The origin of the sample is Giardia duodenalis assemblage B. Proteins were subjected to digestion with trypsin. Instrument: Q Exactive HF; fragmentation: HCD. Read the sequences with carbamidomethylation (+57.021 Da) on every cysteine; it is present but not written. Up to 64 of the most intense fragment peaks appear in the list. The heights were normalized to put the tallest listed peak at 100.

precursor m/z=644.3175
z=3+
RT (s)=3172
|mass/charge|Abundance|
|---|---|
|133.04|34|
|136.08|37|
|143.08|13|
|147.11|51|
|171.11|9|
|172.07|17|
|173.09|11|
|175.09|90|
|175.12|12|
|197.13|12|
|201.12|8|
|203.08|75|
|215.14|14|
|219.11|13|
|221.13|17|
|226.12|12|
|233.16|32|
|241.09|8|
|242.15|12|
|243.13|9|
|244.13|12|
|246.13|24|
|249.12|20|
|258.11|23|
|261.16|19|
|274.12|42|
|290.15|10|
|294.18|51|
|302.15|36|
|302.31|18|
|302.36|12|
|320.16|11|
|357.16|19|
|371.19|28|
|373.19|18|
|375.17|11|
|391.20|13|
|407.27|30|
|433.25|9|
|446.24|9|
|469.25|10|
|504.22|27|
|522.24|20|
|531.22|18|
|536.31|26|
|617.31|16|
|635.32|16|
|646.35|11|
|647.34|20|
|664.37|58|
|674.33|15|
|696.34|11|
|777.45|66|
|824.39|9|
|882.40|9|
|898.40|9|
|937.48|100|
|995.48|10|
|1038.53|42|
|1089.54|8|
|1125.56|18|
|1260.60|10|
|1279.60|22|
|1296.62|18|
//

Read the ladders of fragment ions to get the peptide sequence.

Neutral precursor mass: 1929.931 Da, from m/z 644.3175 at charge 3+.

y series, C-terminal residue first, counted from water plus a proton (19.018):
y1 147.11: +128.09 = K
y2 294.18: +147.07 = F
y3 407.27: +113.09 = L/I
y4 536.31: +129.04 = E
y5 664.37: +128.06 = Q
y6 777.45: +113.08 = L/I
y7 937.48: +160.03 = C(+57.02)
y8 1038.53: +101.05 = T
y9 1125.56: +87.03 = S
y11 1296.62: +171.06 = a gap that may be G + N (this step gives no order)
The gap from the last y ion to the whole peptide (MH+) is 634.32, which corresponds to a stretch of undetermined residues

With a proton (1.007) as the starting point, the b ladder from the N-terminus reads:
b2 203.08: +202.07 = a gap that may be A + M, or D + S (this step gives no order)
b3 274.12: +71.04 = A
b4 375.17: +101.05 = T
b5 522.24: +147.07 = F
b6 635.32: +113.08 = L/I

That gives [202.07]ATFL[171.06]STCLQELFK; these steps do not settle the rest. Leu and Ile weigh the same, so both are written L.

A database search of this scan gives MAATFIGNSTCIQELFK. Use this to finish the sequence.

MA weighs 202.078, for the gap of 202.07.
GN weighs 171.064, for the gap of 171.06.
Total: 1929.933 Da calculated, 1929.931 Da from the precursor.

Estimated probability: 0.99
Ion assignments: {"Imm-C(cam)": 133.04, "int. AA": 143.08, "y1": 147.11, "int. IG": 171.11, "int. GN": 172.07, "int. AT": 173.09, "a2": 175.09, "b2": 203.08, "int. EL-CO": 215.14, "int. TF-CO": 221.13, "int. AAT-H2O": 226.12, "int. FI-CO": 233.16, "int. IQ": 242.15, "int. EL": 243.13, "int. AAT": 244.13, "a3": 246.13, "int. TF": 249.12, "int. QE": 258.11, "int. FI": 261.16, "b3": 274.12, "y2": 294.18, "int. ATF-H2O": 302.15, "int. ATF": 320.16, "b4-H2O": 357.16, "int. IQE": 371.19, "b4": 375.17, "int. AATF": 391.20, "y3": 407.27, "int. ATFI": 433.25, "y7++": 469.25, "b5": 522.24, "int. CIQE": 531.22, "y4": 536.31, "b6-H2O": 617.31, "b6": 635.32, "y5-H2O": 646.35, "y5-NH3": 647.34, "y5": 664.37, "b7-H2O": 674.33, "y6": 777.45, "y7": 937.48, "y8": 1038.53, "y9": 1125.56, "y11-NH3": 1279.60, "y11": 1296.62}